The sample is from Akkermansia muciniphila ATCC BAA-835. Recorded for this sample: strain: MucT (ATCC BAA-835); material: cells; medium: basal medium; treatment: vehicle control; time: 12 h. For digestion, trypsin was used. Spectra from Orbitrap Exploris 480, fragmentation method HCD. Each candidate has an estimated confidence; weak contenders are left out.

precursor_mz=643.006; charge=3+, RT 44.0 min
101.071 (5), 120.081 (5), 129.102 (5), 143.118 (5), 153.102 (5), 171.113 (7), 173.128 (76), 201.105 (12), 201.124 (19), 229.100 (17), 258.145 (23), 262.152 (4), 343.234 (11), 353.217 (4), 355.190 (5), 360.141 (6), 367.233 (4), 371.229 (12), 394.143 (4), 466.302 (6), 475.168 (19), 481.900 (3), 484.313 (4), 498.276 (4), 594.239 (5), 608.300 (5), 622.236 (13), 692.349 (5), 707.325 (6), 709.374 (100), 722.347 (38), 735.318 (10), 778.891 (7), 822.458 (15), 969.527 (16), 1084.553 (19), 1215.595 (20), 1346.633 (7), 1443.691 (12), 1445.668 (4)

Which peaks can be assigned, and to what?
262.152 -> y2 +SR, 498.276 -> y4 +HV, 709.374 -> y6 +PN, 355.190 -> y6 2+, 822.458 -> y7 +I, 969.527 -> y8 +F, 1084.553 -> y9 +D, 1215.595 -> y10 +M, 608.300 -> y10 2+, 1346.633 -> y11 +M, 1443.691 -> y12 +P, 722.347 -> y12 2+, 778.891 -> y13 2+ +L, 201.124 -> b2 +TV, 258.145 -> b3 +G, 371.229 -> b4 +L, 484.313 -> b5 +L, 692.349 -> y6-NH3, 353.217 -> b4-H2O, 466.302 -> b5-H2O, 173.128 -> a2, 343.234 -> a4, 143.118 -> GL-CO internal, 171.113 -> GL internal, 201.105 -> PM-CO internal, 229.100 -> PM internal, 360.141 -> PMM internal, 394.143 -> MDF internal, 475.168 -> PMMD internal, 622.236 -> PMMDF internal, 735.318 -> PMMDFI internal, 120.081 -> Imm-F

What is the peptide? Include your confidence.
TVGLLPMMDFIPNHVSR, confident, 99%

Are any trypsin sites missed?
No.

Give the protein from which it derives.
Alpha amylase catalytic region (Amuc_1637, B2UM13), residues 103 to 119.

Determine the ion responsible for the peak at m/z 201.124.
m/z 201.124 is labelled b2, which refers to the first 2 residues (TV), charge 1+.

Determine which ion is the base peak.
The m/z 709.374 peak is y6, meaning the last 6 residues (PNHVSR), charge 1+.